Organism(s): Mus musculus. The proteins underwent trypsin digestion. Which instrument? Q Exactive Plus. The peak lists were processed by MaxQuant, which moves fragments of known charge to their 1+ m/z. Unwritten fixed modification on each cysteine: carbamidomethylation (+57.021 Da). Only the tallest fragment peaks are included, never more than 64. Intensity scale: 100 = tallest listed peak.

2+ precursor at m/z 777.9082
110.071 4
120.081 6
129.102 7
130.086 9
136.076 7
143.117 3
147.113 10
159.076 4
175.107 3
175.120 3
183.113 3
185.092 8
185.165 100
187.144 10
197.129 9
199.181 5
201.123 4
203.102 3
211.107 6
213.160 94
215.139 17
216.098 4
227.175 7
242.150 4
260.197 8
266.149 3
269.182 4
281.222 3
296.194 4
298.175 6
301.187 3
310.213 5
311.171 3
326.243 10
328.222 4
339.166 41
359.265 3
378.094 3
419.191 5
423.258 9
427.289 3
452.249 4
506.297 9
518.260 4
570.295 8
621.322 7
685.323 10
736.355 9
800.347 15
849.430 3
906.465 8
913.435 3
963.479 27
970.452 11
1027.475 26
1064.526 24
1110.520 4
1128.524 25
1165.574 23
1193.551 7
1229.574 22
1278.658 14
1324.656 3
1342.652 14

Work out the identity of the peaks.
129.102 (y1-H2O); 130.086 (y1-NH3); 136.076 (imm(Y)); 147.113 (y1); 159.076 (int(TG)); 175.107 (int(TT-CO)); 185.092 (int(TT-H2O)); 185.165 (a2); 187.144 (int(LT-CO)); 197.129 (int(LT-H2O)); 199.181 (int(IL-CO)); 203.102 (int(TT)); 213.160 (b2); 215.139 (int(LT)); 216.098 (int(TGG)); 227.175 (int(IL)); 260.197 (y2); 310.213 (int(ILT-H2O)); 326.243 (b3); 328.222 (int(ILT)); 378.094 (int(DDM(+15.99))); 423.258 (y3); 427.289 (b4); 506.297 (y4-CH4SO); 570.295 (y4); 621.322 (y5-CH4SO); 685.323 (y5); 736.355 (y6-CH4SO); 800.347 (y6); 849.430 (y7-CH4SO); 913.435 (y7); 963.479 (y9-CH4SO); 970.452 (y8); 1027.475 (y9); 1064.526 (y10-CH4SO); 1110.520 (y10-H2O); 1128.524 (y10); 1165.574 (y11-CH4SO); 1229.574 (y11); 1278.658 (y12-CH4SO); 1324.656 (y12-H2O); 1342.652 (y12)

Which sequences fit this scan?
1) VILTTGGIDDM(+15.99)YLK (99%)

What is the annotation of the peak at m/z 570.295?
That's y4 at m/z 570.295, in other words the last 4 residues (MYLK), charge 1+.

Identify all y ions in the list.
y1, y2, y3, y4, y5, y6, y7, y8, y9, y10, y11 and y12.

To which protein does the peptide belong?
T-complex protein 1 subunit alpha (Tcp1, P11983), residues 285 to 298 (shared; other genes: 1).